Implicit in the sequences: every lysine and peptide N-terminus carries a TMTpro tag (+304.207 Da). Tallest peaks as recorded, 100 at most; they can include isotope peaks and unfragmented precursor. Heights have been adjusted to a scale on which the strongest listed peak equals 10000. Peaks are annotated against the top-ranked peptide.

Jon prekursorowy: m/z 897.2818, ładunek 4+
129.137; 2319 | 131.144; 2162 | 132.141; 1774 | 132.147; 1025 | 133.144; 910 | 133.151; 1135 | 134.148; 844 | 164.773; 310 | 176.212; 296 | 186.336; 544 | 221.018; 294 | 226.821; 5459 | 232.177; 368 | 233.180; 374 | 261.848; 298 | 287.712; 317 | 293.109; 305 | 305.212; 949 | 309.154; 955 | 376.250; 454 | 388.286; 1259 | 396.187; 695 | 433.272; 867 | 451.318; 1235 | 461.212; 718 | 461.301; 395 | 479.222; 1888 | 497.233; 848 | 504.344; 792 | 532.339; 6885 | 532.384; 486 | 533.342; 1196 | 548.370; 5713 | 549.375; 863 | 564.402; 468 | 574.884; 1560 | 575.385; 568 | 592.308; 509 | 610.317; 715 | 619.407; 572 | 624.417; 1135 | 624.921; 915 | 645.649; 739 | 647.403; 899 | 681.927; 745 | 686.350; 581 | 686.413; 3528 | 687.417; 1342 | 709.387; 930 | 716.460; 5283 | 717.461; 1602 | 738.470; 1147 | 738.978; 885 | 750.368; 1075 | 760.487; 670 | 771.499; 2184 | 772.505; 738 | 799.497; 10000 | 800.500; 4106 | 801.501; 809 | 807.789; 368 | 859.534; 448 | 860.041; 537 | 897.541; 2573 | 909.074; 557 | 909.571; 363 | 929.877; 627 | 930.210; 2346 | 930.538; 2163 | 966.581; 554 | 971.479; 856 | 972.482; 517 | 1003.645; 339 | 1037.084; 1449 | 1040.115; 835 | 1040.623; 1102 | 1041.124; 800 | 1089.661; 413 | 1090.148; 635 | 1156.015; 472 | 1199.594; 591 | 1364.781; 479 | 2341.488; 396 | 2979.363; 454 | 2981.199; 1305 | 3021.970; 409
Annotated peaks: {"451.318": "y1", "548.370": "y2", "619.407": "y3", "716.460": "y4", "574.884": "y5++", "624.417": "y6++", "681.927": "y7++", "738.470": "y8++", "859.534": "y10++", "909.074": "y11++", "966.581": "y12++", "1040.115": "y13++", "1089.661": "y14++", "929.877": "y20+++", "376.250": "b1", "433.272": "b2", "532.339": "b3", "686.413": "b5", "799.497": "b6", "504.344": "a3", "771.499": "a6", "309.154": "int PPN", "396.187": "int PPNS", "497.233": "int PPNST", "610.317": "int PPNSTL", "647.403": "int DVK", "760.487": "int LDVK", "305.212": "whole tag", "129.137": "reporter ion", "131.144": "reporter ion", "132.141": "reporter ion", "132.147": "reporter ion", "133.144": "reporter ion", "133.151": "reporter ion", "134.148": "reporter ion", "533.342": "b3 M+1", "549.375": "y2 M+1", "575.385": "y5++ M+1", "624.921": "y6++ M+1", "687.417": "b5 M+1", "717.461": "y4 M+1", "738.978": "y8++ M+1", "772.505": "a6 M+1", "800.500": "b6 M+1", "801.501": "b6 M+2", "860.041": "y10++ M+1", "909.571": "y11++ M+1", "1040.623": "y13++ M+1", "1041.124": "y13++ M+2"}
Assignment: AGVPGIPPNSTLVFDVELLDVKPAPK
Probability correct: 99%
Elemental formula: C148[13C]21H276N32[15N]6O45
Calculated mass: 3585.1003 Da
Share of listed intensity explained: 70%
Cleavages seen: 18 of 25
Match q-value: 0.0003
Measured neutral mass: 3585.098 Da
Stretches of unproven order: P4-G5, P7-L12, E17-L18

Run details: Protease used: trypsin. Instrument of acquisition: Orbitrap Fusion Lumos.